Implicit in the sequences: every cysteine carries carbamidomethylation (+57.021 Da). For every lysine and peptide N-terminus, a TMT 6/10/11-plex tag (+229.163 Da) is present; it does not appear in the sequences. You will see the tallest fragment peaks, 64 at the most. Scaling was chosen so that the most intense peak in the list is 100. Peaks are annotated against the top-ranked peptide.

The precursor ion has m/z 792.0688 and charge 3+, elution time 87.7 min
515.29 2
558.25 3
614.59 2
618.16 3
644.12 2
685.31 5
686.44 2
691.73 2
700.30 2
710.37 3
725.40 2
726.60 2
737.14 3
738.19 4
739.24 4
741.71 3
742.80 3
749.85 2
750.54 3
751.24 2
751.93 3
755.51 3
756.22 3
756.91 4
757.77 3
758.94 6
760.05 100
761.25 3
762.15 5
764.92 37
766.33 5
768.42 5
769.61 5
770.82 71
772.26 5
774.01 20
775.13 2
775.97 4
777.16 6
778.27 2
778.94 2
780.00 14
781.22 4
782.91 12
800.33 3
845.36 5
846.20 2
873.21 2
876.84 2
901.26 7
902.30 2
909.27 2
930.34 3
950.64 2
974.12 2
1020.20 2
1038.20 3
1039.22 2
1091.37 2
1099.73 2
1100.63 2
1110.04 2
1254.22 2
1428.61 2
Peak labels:
* 685.31 = y6
* 800.33 = y7
* 901.26 = y8
* 751.24 = y13(2+)
* 558.25 = b3
* 774.01 = b5
* 873.21 = b6
* 618.16 = b9(2+)
* 930.34 = b15(2+)
* 756.22 = b5-H2O
* 686.44 = y6+i
* 775.13 = b5+i
* 902.30 = y8+i
Candidate peptides:
1) VNDTDVTNM(+15.99)THTDAVNLLR (near certain, 99%)
Chemical formula: C95[13C]4H165N28[15N]O36S | Monoisotopic mass: 2373.1797 Da | Error: +2.0 ppm | Protein: Tyrosine-protein phosphatase non-receptor type 13 (PTPN13, Q12923) | Location: 1837-1855 | Protein's organism: Homo sapiens | Precursor neutral mass: 2373.185 Da

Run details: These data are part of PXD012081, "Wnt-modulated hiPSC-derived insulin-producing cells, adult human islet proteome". Sample species: Homo sapiens. Recorded for this sample: run type: fraction series; material: hiPSC-derived pancreatic endocrine cells and adult pancreatic islets (mixed in TMT pool); extract: basic pH reversed-phase peptide fraction. Enzyme used for proteolysis: trypsin. Instrument: Orbitrap Fusion; fragmentation: CID. Fragment m/z values are accurate only to about 0.5.